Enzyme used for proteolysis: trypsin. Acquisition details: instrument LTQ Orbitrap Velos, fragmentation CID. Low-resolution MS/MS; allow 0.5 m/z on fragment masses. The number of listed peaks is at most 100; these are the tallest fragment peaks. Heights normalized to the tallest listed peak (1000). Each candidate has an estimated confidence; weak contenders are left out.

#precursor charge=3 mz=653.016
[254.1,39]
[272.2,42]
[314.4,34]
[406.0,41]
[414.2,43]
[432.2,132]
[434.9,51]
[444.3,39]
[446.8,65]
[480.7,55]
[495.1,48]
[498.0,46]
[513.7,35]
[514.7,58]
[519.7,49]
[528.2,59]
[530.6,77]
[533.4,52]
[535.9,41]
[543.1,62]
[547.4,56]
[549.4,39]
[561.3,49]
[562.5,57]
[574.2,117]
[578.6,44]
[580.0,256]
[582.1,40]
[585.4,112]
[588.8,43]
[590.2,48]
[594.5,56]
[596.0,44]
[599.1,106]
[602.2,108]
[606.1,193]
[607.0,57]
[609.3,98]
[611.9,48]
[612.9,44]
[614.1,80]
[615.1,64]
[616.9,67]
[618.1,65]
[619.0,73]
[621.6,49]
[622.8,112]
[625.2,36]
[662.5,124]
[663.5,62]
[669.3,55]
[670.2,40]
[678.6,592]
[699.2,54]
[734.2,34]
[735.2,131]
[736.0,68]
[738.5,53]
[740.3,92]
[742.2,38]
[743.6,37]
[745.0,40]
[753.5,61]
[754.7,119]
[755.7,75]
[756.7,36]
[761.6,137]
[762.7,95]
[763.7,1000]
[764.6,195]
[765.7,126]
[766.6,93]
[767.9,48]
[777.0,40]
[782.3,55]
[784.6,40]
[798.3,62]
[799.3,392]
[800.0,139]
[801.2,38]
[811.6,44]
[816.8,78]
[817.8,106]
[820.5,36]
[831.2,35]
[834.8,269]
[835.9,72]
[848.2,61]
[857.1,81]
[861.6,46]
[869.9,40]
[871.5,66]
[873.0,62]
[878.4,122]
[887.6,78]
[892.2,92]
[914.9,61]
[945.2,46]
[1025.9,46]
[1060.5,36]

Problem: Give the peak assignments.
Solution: 561.3 y5; 662.5 y6 +T; 761.6 y7 +V; 678.6 y12++; 735.2 y13++ +I; 799.3 y15++ +AG; 834.8 y16++ +A; 878.4 y17++ +S; 602.2 b7; 599.1 b12++; 892.2 b18++; 432.2 y4 or b5; 754.7 b15-H2O++ or y14-H2O++; 763.7 y14++ or b15++; 663.5 y6 iso1

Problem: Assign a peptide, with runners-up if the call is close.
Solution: DSSAAGIERPLVVTESVAR
Confidence in the match: 0.99